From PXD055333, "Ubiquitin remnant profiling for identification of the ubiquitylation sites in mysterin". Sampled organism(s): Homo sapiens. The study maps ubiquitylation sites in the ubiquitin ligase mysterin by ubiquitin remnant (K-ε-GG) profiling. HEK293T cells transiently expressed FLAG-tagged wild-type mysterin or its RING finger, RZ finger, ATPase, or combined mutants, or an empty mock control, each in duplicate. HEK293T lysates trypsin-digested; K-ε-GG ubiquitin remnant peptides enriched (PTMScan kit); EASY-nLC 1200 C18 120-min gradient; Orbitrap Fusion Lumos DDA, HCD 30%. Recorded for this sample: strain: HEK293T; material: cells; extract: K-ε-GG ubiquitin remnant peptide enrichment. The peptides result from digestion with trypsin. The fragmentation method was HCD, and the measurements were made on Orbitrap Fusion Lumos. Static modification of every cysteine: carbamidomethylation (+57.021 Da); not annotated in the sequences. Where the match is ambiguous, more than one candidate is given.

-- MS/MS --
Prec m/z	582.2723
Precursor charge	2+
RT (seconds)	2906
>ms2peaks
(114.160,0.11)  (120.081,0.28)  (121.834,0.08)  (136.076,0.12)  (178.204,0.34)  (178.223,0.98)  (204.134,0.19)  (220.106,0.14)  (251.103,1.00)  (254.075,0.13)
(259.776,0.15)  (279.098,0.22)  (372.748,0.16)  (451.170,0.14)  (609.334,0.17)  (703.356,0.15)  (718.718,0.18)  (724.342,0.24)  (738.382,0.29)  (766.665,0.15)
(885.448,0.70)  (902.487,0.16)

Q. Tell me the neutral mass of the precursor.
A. First m/z − 1.00728, then × 2: 1162.530 Da.

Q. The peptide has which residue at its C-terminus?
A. Lysine, symbol K.

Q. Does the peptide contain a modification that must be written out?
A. Yes, it has a diglycine remnant of ubiquitin on K5.

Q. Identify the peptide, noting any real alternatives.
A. DYFEK[GG]YGK
Confidence: 95%
Close rivals: nothing close

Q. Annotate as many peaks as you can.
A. a2 251.103, y6 885.448, y5 738.382, imm(F) 120.081, b2 279.098, y2 204.134, y4 609.334, imm(Y) 136.076

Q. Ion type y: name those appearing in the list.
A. y2, y4, y5 and y6.